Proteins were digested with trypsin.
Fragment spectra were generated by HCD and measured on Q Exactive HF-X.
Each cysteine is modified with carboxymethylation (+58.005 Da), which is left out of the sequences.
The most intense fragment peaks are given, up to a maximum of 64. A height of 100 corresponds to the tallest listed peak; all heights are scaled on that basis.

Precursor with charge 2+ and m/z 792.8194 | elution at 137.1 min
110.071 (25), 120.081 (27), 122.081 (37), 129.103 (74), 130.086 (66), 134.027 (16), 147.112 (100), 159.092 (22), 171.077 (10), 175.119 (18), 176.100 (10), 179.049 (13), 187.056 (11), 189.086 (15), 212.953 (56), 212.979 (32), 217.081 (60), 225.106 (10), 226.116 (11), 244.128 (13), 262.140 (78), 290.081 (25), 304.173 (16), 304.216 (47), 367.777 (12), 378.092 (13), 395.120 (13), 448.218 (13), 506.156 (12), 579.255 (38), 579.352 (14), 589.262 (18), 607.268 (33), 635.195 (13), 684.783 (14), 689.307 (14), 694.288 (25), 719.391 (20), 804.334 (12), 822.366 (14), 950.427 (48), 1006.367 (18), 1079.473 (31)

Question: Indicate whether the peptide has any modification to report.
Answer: Negative.

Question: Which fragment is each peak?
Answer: y_1+ +K 147.112, y_2+ +D 262.140, y_3+ +W 448.218, y_4+ +M 579.255, y_5+ +D 694.288, y_6+ +K 822.366, y_8+ +GA 950.427, y_9+ +E 1079.473, y_11++ +CQ 684.783, b_2+ +TD 217.081, b_3+ +C 378.092, b_4+ +Q 506.156, b_5+ +E 635.195, b_9+ 1006.367, y_1-H2O+ 129.103, y_1-NH3+ 130.086, y_2-H2O+ 244.128, a_2+ 189.086, int CQ 290.081, Imm-W 159.092

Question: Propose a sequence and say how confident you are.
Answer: TDCQEGAKDMWDK
Estimated confidence: 99%

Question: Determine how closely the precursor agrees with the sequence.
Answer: Taking 792.8189 as the calculated m/z, the error equals +0.7 ppm.

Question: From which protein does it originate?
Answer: Neuritin (Nrn1, Q8CFV4, Mus musculus), residues 81 to 93 (other genes whose proteins hold it: 1).

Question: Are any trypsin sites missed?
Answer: 1 missed, following K8.